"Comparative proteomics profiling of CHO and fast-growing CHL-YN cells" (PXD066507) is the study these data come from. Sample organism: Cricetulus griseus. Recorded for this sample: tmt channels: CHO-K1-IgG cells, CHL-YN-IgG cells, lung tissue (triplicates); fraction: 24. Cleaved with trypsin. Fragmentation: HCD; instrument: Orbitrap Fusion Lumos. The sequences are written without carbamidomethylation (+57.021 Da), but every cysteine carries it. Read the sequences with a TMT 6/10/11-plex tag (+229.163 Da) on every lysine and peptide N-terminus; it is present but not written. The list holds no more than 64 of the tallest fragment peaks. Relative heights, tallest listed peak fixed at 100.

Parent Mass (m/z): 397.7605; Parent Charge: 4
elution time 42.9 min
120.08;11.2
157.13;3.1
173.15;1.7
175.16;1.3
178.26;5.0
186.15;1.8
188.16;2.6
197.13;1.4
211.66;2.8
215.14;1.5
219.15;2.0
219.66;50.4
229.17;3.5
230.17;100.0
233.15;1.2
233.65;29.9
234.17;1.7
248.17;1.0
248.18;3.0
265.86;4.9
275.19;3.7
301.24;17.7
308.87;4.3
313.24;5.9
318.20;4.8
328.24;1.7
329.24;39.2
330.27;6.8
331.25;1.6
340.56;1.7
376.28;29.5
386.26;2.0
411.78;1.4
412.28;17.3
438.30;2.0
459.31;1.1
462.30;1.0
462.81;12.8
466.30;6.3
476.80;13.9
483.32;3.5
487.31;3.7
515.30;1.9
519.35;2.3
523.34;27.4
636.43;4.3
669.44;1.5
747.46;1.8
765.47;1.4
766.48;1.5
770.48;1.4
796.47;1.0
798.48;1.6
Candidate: VHKELFK (confident, 99%)
Modifications: only the fixed ones; Formula: C67[13C]12H129N14[15N]3O16; Calculated monoisotopic mass: 1587.0117 Da; Mass error: +0.8 ppm; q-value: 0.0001; From protein: MKI67 FHA domain-interacting nucleolar phosphoprotein (Nifk, G3H134); Protein positions: 126-132; Species: Cricetulus griseus; Order not shown by the fragments: none
Peak assignments: 376.28: y1, 523.34: y2, 636.43: y3, 765.47: y4, 329.24: b1, 466.30: b2, 233.65: b2^2, 412.28: b3^2, 275.19: b3^3, 476.80: b4^2, 318.20: b4^3, 747.46: y4-H2O, 301.24: a1, 438.30: a2, 459.31: internal-KE-CO, 487.31: internal-KE, 120.08: imm(F), 230.17: intact tag